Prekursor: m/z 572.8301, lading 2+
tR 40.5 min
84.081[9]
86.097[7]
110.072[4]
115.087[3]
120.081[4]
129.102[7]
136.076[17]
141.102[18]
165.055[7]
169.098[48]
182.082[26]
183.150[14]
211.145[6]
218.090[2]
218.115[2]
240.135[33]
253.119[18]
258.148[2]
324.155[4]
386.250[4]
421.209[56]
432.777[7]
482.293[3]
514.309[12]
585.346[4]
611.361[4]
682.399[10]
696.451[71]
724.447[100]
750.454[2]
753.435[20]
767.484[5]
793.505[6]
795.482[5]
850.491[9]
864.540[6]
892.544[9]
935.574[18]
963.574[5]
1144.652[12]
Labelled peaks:
ion	m/z
imm. K-NH3	84.08
imm. L/I	86.10
imm. Y	136.08
int(PA-CO)	141.10
int(PA)	169.10
y1+	182.08
int(PI-CO)	183.15
int(PI)	211.15
int(PAA)	240.14
y2+	253.12
y3+	324.16
b3+	386.25
y4+	421.21
b9++	482.29
b4+	514.31
b5+	611.36
a6+	696.45
b6+	724.45
a8+	864.54
b8+	892.54
a9+	935.57
b9+	963.57
precursor+	1144.65
Call: RTKQPIPAAY 0.99
Mods: none
Molecular formula: C52H85N15O14
Share of listed intensity explained: 84%
Backbone bonds with an ion: 7 of 9
Species: Homo sapiens
Measured neutral mass: 1143.646 Da

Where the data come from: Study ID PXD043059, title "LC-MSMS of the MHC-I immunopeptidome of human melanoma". The sample derives from Homo sapiens. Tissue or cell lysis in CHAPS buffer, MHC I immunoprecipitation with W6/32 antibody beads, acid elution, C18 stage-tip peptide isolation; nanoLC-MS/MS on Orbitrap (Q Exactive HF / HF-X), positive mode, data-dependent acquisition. Conditions of this sample: extract: MHC class I immunoprecipitated peptides. No protease was added before measurement.